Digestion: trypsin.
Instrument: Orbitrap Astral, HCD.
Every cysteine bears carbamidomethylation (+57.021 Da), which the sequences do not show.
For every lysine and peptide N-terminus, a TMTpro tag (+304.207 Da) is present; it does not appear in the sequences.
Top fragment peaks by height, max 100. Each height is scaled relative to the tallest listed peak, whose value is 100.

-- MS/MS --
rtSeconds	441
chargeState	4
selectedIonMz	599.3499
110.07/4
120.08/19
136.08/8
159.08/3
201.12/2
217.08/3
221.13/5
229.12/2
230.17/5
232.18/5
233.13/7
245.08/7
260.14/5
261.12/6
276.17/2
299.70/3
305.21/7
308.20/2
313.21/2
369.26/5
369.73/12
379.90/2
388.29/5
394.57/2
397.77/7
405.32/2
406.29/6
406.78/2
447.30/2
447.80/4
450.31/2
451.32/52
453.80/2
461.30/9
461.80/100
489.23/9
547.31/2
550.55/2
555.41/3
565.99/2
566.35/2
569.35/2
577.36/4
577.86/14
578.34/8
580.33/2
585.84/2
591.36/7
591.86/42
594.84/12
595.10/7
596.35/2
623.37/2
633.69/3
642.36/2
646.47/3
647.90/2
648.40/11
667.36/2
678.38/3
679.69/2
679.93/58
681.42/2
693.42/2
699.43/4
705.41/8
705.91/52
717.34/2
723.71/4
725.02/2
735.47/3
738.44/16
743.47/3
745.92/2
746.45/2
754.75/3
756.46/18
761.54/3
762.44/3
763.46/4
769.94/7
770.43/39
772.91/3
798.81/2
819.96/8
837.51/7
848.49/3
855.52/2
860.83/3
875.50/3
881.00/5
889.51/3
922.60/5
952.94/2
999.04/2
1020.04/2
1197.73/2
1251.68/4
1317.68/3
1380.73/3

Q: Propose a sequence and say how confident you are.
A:
1. KGQPYIDEVGTFK: 0.99

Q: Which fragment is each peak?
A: immonium F (120.08), immonium Y (136.08), internal-GT (159.08), internal-ID-CO (201.12), internal-DE-CO (217.08), internal-ID (229.12), internal-PY-CO (233.13), internal-DE (245.08), internal-PY (261.12), y2²⁺ (299.70), whole tag (305.21), b1²⁺ (369.26), y4-H2O²⁺ (369.73), b2²⁺ (397.77), y1 (451.32), b3²⁺ (461.80), internal-PYID (489.23), b5²⁺ (591.86), p-H2O⁴⁺ (594.84), p-NH3⁴⁺ (595.10), b6²⁺ (648.40), y3-H2O (681.42), y3 (699.43), b7²⁺ (705.91), internal-PYIDEV (717.34), y4-H2O (738.44), y4 (756.46), b8²⁺ (770.43), b9²⁺ (819.96), y5-H2O (837.51), b10²⁺ (848.49), y5 (855.52), b3 (922.60)

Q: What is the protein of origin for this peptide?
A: Myelin protein P0 (MPZ, P25189), residues 84 to 96.

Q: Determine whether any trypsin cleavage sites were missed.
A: 1 found, after K1.